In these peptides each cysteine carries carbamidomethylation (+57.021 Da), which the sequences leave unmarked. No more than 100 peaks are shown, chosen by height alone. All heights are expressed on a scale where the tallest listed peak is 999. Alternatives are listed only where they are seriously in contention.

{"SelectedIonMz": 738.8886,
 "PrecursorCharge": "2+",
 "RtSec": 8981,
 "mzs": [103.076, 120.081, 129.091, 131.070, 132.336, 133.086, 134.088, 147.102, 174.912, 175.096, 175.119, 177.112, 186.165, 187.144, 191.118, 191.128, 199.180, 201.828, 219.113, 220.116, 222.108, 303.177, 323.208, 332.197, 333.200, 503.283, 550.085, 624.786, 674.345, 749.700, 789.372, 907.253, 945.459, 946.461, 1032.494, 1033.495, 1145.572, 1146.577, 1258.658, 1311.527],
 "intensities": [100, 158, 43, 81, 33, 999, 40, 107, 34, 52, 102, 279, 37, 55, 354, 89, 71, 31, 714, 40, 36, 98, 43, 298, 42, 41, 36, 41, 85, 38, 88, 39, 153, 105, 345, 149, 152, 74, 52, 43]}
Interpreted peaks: 219.113 is b2 | 191.118 is a2 | 1032.494 is y9 | 332.197 is b3 | 120.081 is Imm-F | 945.459 is y8 | 1145.572 is y10 | 1033.495 is y9 isotope | 946.461 is y8 isotope | 175.119 is y1 | 303.177 is y2 | 789.372 is y6 | 674.345 is y5 | 1146.577 is y10 isotope | 1258.658 is y11 | 333.200 is b3 isotope | 220.116 is b2 isotope
Ranked matches:
  AFLLSGVDELEQR: 0.99
Molecular formula: C65H105N17O22; Calculated monoisotopic mass: 1475.7620 Da; Precursor mass error: +0.4 ppm; Matched intensity: 56%; Bonds covered: 8 of 12; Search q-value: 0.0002; Precursor neutral mass: 1475.763 Da

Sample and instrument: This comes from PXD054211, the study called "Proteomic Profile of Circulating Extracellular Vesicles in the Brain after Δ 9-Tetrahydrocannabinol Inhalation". Sample origin: Rattus norvegicus. Sample details: strain: Wistar; material: cerebrospinal fluid extracellular vesicles; extract: size-exclusion EV isolation, RIPA lysis, tryptic digest. Enzyme used for proteolysis: trypsin. Spectra from Q Exactive HF-X.